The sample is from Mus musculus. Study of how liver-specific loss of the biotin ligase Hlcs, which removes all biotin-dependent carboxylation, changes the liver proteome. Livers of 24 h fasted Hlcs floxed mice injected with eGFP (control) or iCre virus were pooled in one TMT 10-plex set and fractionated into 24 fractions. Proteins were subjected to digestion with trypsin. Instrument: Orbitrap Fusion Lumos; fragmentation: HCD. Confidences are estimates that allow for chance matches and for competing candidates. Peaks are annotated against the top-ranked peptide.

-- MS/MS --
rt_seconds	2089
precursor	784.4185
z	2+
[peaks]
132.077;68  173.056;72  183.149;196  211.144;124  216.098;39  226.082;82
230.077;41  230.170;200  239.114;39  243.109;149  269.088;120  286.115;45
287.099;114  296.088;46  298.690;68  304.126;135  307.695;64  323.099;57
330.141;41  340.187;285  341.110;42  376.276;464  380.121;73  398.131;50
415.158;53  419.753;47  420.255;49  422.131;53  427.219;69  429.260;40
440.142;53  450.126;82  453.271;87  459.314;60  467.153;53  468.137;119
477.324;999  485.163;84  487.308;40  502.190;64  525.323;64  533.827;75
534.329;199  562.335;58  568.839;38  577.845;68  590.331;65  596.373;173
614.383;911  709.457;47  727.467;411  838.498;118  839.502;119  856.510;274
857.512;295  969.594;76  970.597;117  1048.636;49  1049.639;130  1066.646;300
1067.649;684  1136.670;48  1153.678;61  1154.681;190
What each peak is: b2 at 173.056; int PI-CO at 183.149; int PI at 211.144; int QS at 216.098; int DN at 230.077; tag ion at 230.170; int HT at 239.114; int NQ at 243.109; b3-H2O at 269.088; b3 at 287.099; int NQS at 330.141; int PIE at 340.187; y1 at 376.276; b4-NH3 at 398.131; b4 at 415.158; int SPIE at 427.219; int PIEL at 453.271; y2-H2O at 459.314; y2 at 477.324; b5-NH3 at 485.163; b5 at 502.190; y7++ at 533.827; int PIELH at 590.331; y3-H2O at 596.373; y3 at 614.383; y4-H2O at 709.457; y4 at 727.467; y5-H2O at 838.498; y5-H2O iso1 at 839.502; y5 at 856.510; y5 iso1 at 857.512; y6 at 969.594; y7-H2O at 1048.636; y7 at 1066.646; y8 at 1153.678
Ranked matches:
* GDNQSPIELHTK[+229.1629] (firm, 99%)
Modified residues: a TMT 6/10/11-plex tag on K12 | Elemental formula: C64[13C]4H111N18[15N]O23 | Matched intensity: 69% | Measured neutral mass: 1566.822 Da